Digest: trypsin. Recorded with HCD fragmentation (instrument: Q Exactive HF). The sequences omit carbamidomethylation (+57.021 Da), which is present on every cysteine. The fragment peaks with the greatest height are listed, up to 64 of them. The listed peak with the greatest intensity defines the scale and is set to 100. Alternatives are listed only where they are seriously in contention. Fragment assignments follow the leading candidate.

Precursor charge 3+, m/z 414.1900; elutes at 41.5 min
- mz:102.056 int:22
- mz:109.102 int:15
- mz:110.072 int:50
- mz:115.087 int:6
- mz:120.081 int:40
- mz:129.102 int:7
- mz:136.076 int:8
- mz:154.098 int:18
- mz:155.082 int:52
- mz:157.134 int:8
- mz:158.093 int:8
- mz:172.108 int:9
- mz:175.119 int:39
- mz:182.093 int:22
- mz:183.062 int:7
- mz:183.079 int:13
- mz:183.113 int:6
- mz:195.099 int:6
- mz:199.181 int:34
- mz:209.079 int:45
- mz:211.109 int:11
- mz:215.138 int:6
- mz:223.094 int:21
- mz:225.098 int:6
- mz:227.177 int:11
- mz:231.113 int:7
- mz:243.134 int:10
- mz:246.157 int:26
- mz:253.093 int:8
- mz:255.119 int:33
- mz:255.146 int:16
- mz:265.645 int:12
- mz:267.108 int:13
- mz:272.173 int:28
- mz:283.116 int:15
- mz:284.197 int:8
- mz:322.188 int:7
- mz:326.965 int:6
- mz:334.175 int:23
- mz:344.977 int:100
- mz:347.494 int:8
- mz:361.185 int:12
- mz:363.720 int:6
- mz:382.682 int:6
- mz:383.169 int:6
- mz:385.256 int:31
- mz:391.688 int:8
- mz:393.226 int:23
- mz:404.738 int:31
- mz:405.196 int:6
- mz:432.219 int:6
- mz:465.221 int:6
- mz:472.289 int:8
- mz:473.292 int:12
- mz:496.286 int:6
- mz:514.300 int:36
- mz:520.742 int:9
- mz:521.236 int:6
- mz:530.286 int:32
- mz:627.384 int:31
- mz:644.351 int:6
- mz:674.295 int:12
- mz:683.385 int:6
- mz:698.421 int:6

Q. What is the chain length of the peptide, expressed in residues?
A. Residues: 10.

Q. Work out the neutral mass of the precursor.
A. The m/z less the proton mass (1.00728), all multiplied by 3, is 1239.548 Da.

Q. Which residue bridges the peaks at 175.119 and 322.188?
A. gap=147.069; residue=phenylalanine (F); residue mass=147.068

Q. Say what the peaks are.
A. y1 +R (175.119), y2 +F (322.188), y3 +A (393.226), y4 +H (530.286), y4++ (265.645), y5++ +H (334.175), y6++ +D (391.688), y7++ +F (465.221), b2 +(pyro)-QA (183.079), y1-NH3 (158.093), y6-H2O++ (382.682), y8-H2O++ (520.742), y8-NH3++ (521.236), a2 (155.082), immonium E (102.056), immonium H (110.072), immonium F (120.081)

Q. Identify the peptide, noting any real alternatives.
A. (pyro)-QAEFDHHAFR
Probability correct: 0.99

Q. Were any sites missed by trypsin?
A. None were missed.